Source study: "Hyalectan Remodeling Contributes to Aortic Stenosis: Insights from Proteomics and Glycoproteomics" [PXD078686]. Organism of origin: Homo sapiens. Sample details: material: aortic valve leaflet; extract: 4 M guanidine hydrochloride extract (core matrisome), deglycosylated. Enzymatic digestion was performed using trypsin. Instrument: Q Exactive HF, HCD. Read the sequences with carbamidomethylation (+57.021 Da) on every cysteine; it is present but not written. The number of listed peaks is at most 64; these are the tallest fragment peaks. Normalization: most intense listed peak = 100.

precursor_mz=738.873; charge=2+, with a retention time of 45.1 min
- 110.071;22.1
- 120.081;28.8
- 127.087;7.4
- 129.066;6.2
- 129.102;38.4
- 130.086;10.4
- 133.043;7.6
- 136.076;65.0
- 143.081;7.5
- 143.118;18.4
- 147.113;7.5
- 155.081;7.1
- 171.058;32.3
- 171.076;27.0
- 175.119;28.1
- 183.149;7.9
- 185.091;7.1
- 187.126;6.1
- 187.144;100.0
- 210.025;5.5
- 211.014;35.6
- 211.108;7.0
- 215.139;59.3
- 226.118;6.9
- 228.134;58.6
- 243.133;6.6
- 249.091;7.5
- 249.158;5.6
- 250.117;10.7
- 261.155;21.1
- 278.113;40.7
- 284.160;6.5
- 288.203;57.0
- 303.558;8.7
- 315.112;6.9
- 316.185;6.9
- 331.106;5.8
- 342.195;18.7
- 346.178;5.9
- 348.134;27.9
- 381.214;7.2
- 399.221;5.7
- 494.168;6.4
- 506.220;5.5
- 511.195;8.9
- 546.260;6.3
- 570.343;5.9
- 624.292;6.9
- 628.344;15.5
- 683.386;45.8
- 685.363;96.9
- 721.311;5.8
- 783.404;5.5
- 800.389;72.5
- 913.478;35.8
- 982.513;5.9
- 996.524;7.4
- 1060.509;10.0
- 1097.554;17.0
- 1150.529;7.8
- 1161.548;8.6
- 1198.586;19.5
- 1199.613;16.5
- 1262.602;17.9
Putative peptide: TITTM(+15.99)IDGPQDLR (99%)
Modifications: oxidation on M5
Calculated monoisotopic mass: 1475.7290 Da
Explained intensity: 44%
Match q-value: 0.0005
From protein: Tenascin-X (TNXB, P22105)
Explained peaks: 175.119 y1 | 288.203 y2 | 628.344 y5 | 685.363 y6 | 800.389 y7 | 913.478 y8 | 1060.509 y9 | 1161.548 y10 | 1262.602 y11 | 215.139 b2 | 316.185 b3 | 1097.554 y10-CH4SO | 399.221 b4-H2O | 546.260 b5-H2O | 187.144 a2 | 127.087 internal-GP-CO | 155.081 internal-GP | 226.118 internal-PQ | 249.091 internal-TM(+15.99)